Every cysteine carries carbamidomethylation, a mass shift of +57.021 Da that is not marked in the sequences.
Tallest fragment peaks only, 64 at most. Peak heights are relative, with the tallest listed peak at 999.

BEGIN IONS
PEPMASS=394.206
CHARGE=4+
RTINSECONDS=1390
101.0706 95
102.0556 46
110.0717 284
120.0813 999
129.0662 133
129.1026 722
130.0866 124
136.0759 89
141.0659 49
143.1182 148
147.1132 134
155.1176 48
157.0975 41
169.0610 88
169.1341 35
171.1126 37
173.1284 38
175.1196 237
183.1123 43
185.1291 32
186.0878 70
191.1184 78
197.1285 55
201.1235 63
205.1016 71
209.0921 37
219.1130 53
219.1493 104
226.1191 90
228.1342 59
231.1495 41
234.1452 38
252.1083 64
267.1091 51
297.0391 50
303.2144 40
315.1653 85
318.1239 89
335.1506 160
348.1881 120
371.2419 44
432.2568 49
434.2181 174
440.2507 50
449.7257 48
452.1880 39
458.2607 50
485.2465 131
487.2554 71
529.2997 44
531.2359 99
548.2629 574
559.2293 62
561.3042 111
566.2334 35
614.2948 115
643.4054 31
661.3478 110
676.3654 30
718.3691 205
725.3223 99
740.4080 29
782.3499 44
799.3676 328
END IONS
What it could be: {"TDKIAFVGQEHNSK": "99%"}
Modifications: none
Calculated monoisotopic mass: 1572.7896 Da
Share of listed intensity explained: 48%
Bond coverage: 9 of 13
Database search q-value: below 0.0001
Observed mass: 1572.795 Da
Assigned peaks: immonium Q = 101.0706, immonium E = 102.0556, immonium H = 110.0717, immonium F = 120.0813, y1-18 = 129.1026, y1-17 = 130.0866, y1 = 147.1132, y2 = 234.1452, y3 = 348.1881, b4-18 = 440.2507, y8(2+) = 449.7257, internal-GQEH = 452.1880, b4 = 458.2607, y4 = 485.2465, b5 = 529.2997, y5 = 614.2948, b6 = 676.3654, y6-17 = 725.3223, y7-17 = 782.3499, y7 = 799.3676

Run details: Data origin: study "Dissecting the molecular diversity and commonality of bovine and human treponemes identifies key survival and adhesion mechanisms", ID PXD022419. Sample details: material: cell pellet. The sample was digested using trypsin. Measured on Q Exactive.